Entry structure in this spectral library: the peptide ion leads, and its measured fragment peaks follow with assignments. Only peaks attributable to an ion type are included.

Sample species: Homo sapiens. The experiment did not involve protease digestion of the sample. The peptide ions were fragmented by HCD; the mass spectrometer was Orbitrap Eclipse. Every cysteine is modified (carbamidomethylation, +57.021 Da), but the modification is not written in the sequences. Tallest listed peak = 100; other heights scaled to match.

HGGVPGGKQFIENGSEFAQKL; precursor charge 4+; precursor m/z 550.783
* 120.081 -> 41 = F immonium
* 195.088 -> 6 = b(2)
* 200.106 -> 8 = int(AQ)
* 252.110 -> 13 = b(3)
* 260.200 -> 29 = y(2)
* 303.691 -> 7 = y(5) 2+
* 323.188 -> 16 = a(4)
* 347.176 -> 9 = int(FAQ)
* 351.183 -> 100 = b(4)
* 371.229 -> 15 = y(3)-NH3
* 400.719 -> 9 = b(9)-H2O 2+
* 459.293 -> 32 = y(4)
* 483.258 -> 35 = b(10) 2+
* 539.797 -> 11 = b(11) 2+
* 546.525 -> 12 = prec-NH3 4+
* 562.280 -> 11 = b(7)
* 604.328 -> 26 = b(12) 2+
* 606.369 -> 42 = y(5)
* 690.352 -> 15 = b(20) 3+
* 717.390 -> 12 = y(6)-H2O
* 735.416 -> 21 = y(6)
* 789.392 -> 16 = b(16)-NH3 2+
* 822.438 -> 16 = y(7)
Posterior probability: 0.99